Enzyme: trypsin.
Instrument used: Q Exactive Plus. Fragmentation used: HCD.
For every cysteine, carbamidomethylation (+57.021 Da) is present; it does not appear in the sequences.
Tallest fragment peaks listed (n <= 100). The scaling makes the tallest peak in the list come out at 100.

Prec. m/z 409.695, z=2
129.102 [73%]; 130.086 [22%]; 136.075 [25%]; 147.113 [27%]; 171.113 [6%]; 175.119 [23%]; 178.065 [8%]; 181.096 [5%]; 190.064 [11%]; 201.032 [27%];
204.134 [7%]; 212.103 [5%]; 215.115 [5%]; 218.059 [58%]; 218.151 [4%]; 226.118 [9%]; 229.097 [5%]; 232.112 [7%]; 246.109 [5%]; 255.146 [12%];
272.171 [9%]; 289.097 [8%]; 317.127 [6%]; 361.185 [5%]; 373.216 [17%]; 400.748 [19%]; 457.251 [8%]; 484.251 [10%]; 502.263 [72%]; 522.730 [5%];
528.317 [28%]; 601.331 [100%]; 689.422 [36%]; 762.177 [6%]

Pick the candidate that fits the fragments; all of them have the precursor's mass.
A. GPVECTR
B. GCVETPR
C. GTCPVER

Chosen: B (GCVETPR).

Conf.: 0.99
Fragment assignments:
y1	175.12
a2	190.06
b2	218.06
y2-NH3	255.15
y2	272.17
b3	317.13
y3	373.22
y4-H2O	484.25
y4	502.26
y5	601.33